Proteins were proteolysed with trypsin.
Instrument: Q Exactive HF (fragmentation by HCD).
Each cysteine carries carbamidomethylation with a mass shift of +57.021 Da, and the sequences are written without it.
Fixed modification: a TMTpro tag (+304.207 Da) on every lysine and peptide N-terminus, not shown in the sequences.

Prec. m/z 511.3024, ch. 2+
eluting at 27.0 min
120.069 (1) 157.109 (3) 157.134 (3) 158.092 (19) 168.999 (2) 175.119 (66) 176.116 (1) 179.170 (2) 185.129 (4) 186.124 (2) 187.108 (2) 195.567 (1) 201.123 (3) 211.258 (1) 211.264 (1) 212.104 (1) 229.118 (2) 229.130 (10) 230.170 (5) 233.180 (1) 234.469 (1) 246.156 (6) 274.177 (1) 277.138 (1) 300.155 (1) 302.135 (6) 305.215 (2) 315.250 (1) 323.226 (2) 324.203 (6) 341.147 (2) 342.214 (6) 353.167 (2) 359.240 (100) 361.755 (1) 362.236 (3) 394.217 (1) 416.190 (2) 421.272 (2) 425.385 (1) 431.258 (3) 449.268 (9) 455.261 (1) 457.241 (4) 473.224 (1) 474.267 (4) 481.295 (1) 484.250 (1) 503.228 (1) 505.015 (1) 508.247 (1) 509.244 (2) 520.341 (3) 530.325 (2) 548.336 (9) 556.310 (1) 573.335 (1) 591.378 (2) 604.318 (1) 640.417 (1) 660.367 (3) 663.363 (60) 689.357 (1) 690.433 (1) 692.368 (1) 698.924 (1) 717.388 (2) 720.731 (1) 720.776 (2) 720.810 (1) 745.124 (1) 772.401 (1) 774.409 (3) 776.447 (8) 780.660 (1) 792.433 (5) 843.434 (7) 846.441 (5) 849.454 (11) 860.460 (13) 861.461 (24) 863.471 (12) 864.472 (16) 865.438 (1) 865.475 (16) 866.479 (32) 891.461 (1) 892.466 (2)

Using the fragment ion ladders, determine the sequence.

Precursor neutral mass is 1020.590 Da (m/z 511.3024, charge state 2+).

y ladder (C-terminus first), start = water + proton (19.018):
y1 175.119: +156.101 = R
y2 246.156: +71.037 = A
y3 359.240: +113.084 = L/I
y4 474.267: +115.027 = D
y5 573.335: +99.068 = V
y6 660.367: +87.032 = S
The last y ion falls 361.23 short of MH+, which corresponds to G with the terminal +304.21

Starting from a proton (1.007), the b series reads from the N-terminus:
b1 362.236: +361.229 = G with the terminal +304.21
b2 449.268: +87.032 = S
b3 548.336: +99.068 = V
b4 663.363: +115.027 = D
b5 776.447: +113.084 = L/I
Remaining mass between the last b ion and MH+ - H2O: 227.14 = a gap consistent with A + R, or L/I + N, or Q + V

The spectrum matches GSVDLAR, whose calculated mass is 1020.589 Da. Caveat: nothing in these steps tells L from I.

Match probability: 99%
Ion assignments:
175.119	y1
246.156	y2
359.240	y3
474.267	y4
573.335	y5
660.367	y6
362.236	b1
449.268	b2
548.336	b3
663.363	b4
776.447	b5
157.109	y1-H2O
158.092	y1-NH3
229.130	y2-NH3
342.214	y3-NH3
457.241	y4-NH3
556.310	y5-NH3
431.258	b2-H2O
530.325	b3-H2O
421.272	a2
520.341	a3
157.134	internal LA-CO
185.129	internal LA
187.108	internal SV
201.123	internal DL-CO
229.118	internal DL
300.155	internal DLA
302.135	internal SVD
305.215	whole tag